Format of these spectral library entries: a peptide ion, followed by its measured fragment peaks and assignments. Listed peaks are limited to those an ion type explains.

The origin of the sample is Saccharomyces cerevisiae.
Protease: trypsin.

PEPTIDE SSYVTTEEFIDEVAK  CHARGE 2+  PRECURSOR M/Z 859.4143
    120.081 = 18 imm F
    129.103 = 9 y1-H2O
    130.087 = 3 y1-NH3
    136.076 = 100 imm Y
    147.113 = 8 y1
    201.125 = 7 y2-NH3
    218.151 = 10 y2
    235.145 = 14 internal YV-CO
    263.140 = 5 internal YV
    317.220 = 6 y3
    320.124 = 59 b3-H2O
    338.137 = 33 b3
    364.187 = 3 internal YVT
    409.213 = 5 a4
    419.194 = 3 b4-H2O
    431.214 = 4 internal VTTE
    437.206 = 9 b4
    446.267 = 9 y4
    461.192 = 4 internal TTEE
    538.255 = 4 b5
    561.290 = 15 y5
    621.287 = 3 b6-H2O
    632.306 = 5 y11-H2O++
    674.378 = 8 y6
    821.444 = 16 y7
    950.487 = 19 y8
    1079.530 = 21 y9
    1180.578 = 30 y10
    1263.623 = 4 y11-H2O
    1281.626 = 58 y11
    1380.700 = 12 y12
Chance of being right: 0.99

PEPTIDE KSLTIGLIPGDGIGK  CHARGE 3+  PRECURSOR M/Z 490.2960
    129.103 = 36 y1-H2O
    130.087 = 10 y1-NH3
    147.113 = 18 y1
    159.113 = 6 y3++
    186.124 = 6 y2-H2O
    204.135 = 27 y2
    270.111 = 8 internal PGD
    322.176 = 58 y7++
    327.133 = 17 internal PGDG
    374.242 = 9 y4
    440.217 = 13 internal PGDGI
    546.291 = 23 y6
    582.366 = 8 b6-H2O
    600.377 = 26 b6
    625.333 = 8 y7-H2O
    643.344 = 100 y7
    685.465 = 11 a7
    695.453 = 17 b7-H2O
    713.459 = 65 b7
Chance of being right: 0.99

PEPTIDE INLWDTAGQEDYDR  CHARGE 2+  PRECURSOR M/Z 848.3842
    101.071 = 9 imm Q
    136.076 = 8 imm Y
    159.092 = 18 imm W
    175.120 = 24 y1
    200.140 = 12 a2
    211.109 = 8 b2-NH3
    217.083 = 4 internal DT
    228.135 = 100 b2
    272.177 = 6 internal LW-CO
    300.172 = 6 internal LW
    302.113 = 3 internal WD
    341.220 = 31 b3
    414.217 = 5 internal NLW
    415.201 = 5 internal LWD
    453.212 = 18 y3
    499.308 = 3 a4
    527.302 = 4 b4
    568.237 = 9 y4
    697.280 = 12 y5
    825.337 = 8 y6
    865.342 = 3 y7-NH3
    882.362 = 51 y7
    953.398 = 34 y8
    1054.449 = 50 y9
    1151.473 = 9 y10-H2O
    1152.449 = 7 y10-NH3
    1169.476 = 75 y10
    1337.542 = 3 y11-H2O
    1355.556 = 47 y11
    1468.646 = 15 y12
    1582.675 = 4 y13
Chance of being right: 0.99